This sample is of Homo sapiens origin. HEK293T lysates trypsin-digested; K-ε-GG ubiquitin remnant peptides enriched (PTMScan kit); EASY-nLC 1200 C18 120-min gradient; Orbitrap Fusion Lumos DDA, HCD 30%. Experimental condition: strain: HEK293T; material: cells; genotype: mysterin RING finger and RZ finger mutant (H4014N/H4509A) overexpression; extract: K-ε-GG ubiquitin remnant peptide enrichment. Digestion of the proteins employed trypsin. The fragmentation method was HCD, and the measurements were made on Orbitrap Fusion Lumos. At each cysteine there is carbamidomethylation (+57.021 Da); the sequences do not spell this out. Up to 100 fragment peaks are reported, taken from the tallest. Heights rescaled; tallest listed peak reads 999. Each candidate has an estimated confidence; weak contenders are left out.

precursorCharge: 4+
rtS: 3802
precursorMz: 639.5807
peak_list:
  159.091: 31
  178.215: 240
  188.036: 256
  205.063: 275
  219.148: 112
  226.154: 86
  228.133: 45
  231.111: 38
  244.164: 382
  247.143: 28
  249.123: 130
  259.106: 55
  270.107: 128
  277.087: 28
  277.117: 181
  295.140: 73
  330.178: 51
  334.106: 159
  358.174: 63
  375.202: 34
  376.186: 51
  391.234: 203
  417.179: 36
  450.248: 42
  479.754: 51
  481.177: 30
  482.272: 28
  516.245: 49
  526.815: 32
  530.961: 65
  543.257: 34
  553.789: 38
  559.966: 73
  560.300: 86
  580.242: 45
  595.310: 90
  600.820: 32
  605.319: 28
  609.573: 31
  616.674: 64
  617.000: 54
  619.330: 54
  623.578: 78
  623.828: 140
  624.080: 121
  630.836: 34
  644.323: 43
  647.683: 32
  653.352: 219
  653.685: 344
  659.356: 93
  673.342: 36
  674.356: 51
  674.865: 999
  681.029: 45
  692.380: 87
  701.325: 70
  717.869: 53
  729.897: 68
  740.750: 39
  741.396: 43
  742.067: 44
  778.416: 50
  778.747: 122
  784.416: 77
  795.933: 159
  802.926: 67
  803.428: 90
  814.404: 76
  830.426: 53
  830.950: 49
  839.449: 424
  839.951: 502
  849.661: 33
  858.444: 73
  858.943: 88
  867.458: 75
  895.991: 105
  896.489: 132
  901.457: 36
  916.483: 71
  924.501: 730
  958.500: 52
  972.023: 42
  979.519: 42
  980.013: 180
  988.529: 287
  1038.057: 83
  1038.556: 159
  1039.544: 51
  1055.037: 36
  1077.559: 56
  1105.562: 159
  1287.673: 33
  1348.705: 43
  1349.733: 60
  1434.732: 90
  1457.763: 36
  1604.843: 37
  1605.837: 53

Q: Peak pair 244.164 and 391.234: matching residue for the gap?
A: gap=147.070; residue=phenylalanine (F); residue mass=147.068

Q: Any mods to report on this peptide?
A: Yes, it has oxidation on M2 and a diglycine remnant of ubiquitin on K10.

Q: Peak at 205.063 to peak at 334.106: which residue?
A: The interval measures 129.043 and matches glutamate (E), residue mass 129.043.

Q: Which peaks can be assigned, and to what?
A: 244.164 y2; 391.234 y3; 1038.556 y8; 674.865 y11++; 450.248 y11+++; 795.933 y12++; 530.961 y12+++; 839.449 y13++; 559.966 y13+++; 895.991 y14++; 924.501 y15++; 616.674 y15+++; 988.529 y16++; 659.356 y16+++; 1038.057 y17++; 692.380 y17+++; 741.396 y18+++; 784.416 y19+++; 205.063 b2; 334.106 b3; 481.177 b4; 580.242 b5; 226.154 y2-H2O; 330.178 y5-NH3++; 979.519 y16-H2O++; 980.013 y16-NH3++; 270.107 b3-CH4SO; 516.245 b5-CH4SO; 701.325 b7-CH4SO; 814.404 b8-CH4SO; 623.578 precursor-CH4SO++++; 219.148 FV-CO internal; 228.133 VQ internal; 247.143 FV internal; 249.123 EF-CO internal; 259.106 EF-H2O internal; 277.087 M[Oxidation]E internal; 277.117 EF internal; 358.174 EFV-H2O internal; 375.202 FVQ internal; 376.186 EFV internal; 159.091 imm. W; 560.300 y13+++ iso1; 623.828 precursor-CH4SO++++ iso1; 624.080 precursor-CH4SO++++ iso2; 839.951 y13++ iso1; 896.489 y14++ iso1

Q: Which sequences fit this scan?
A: GM[Oxidation]EFVQGLSK[GG]PGRPHQWVFPK
Certainty: confident
Next best: n/a

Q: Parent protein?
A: E3 ubiquitin-protein ligase RNF213 (RNF213, Q63HN8), residues 4288 to 4308.

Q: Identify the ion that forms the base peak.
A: m/z 674.865: y11++, the last 11 residues (PGRPHQWVFPK), charge 2+.

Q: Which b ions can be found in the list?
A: b2, b3, b4 and b5.

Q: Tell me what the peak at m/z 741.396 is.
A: m/z 741.396 is y18+++: the last 18 residues (FVQGLSKPGRPHQWVFPK), charge 3+.